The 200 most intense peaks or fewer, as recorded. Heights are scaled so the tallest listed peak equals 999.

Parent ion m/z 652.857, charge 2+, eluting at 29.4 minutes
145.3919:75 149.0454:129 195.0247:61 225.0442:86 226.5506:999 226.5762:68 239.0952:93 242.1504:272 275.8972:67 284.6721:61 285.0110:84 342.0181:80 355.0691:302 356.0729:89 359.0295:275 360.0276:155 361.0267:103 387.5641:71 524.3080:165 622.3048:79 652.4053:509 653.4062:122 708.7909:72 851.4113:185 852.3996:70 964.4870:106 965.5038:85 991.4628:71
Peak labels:
- y8, 851.4113
- y9, 964.4870
- b3, 242.1504
Assignment: GAIVIGTTSTQEK, probability 90%
Elemental formula: C55H97N15O21
Calculated mass: 1303.6983 Da
Intensity explained: 12%
Bond coverage: 3 of 12
Order taken from the database: G1-I3, G6-K13

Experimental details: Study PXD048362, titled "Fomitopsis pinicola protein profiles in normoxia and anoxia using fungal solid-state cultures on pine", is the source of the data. The sample was obtained from Fomitopsis pinicola. Digestion was done with trypsin. Acquisition was done on Orbitrap Exploris 480.